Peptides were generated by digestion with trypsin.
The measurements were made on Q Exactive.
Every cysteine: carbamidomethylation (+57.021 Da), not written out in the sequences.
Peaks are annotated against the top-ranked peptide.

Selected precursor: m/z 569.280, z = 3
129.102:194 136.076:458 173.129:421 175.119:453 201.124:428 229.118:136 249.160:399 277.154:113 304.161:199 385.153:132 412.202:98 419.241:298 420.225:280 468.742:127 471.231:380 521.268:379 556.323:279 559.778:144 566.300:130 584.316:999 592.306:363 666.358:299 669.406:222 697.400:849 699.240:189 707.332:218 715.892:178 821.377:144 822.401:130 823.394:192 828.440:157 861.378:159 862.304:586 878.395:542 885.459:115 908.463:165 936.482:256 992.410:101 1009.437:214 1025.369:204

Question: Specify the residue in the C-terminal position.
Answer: It is arginine (R).

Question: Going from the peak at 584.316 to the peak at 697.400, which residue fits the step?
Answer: The residue mass of leucine or isoleucine (L/I) is 113.084, which matches the gap of 113.084.

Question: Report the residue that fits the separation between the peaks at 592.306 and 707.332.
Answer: The gap is 115.026, which matches aspartate (D), residue mass 115.027.

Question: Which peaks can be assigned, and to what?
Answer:
  175.119 y1
  420.225 y4
  471.231 b5
  521.268 y5
  556.323 a6
  566.300 b6-H2O
  584.316 b6
  592.306 y6
  669.406 a7
  697.400 b7
  707.332 y7
  821.377 y8
  828.440 b8
  861.378 y9-NH3
  878.395 y9
  885.459 b9
  992.410 y10-NH3
  1009.437 y10

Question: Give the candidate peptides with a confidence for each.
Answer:
* RGDAAILMGNDATSTGR	high

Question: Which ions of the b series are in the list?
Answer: b5, b6, b7, b8 and b9.

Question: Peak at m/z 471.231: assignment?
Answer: At m/z 471.231: b5, corresponding to the first 5 residues (RGDAA), charge 1+.